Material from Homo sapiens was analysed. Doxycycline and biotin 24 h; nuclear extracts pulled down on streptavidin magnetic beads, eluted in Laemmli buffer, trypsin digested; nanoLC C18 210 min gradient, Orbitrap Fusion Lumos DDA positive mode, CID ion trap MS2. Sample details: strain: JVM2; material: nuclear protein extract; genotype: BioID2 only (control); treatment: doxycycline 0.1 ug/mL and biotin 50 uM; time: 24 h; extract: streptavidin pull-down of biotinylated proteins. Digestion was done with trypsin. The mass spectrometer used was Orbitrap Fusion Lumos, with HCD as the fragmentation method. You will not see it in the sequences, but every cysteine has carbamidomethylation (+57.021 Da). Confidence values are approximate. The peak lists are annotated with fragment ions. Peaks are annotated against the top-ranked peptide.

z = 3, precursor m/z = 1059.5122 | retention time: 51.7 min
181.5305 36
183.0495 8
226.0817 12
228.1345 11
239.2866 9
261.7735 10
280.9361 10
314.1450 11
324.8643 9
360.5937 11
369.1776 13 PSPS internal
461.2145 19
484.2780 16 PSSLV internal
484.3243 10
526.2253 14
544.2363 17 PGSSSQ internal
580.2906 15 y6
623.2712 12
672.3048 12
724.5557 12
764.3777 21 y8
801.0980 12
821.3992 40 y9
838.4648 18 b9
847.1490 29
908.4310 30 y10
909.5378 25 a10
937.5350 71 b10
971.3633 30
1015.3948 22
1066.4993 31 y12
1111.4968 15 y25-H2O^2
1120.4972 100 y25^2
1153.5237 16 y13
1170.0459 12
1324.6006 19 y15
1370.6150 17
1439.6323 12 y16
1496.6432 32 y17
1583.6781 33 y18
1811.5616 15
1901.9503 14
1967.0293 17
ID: VGLPSPSSLVPGSSSQLSGN[Deamidated]GNSGTSGPSGSTTSK (prob. 85%); other (prob. 15%)
Molecular formula: C129H214N38O55
Calculated mass: 3175.5117 Da
Bonds covered: 12 of 34
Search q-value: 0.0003
Protein: Integrator complex subunit 12 (INTS12, Q96CB8)
Protein's organism: Homo sapiens
Precursor neutral mass: 3175.515 Da
Order taken from the database: V1-L9, P11-L17, G21-N22, G24-T25, P28-S29, G30-K35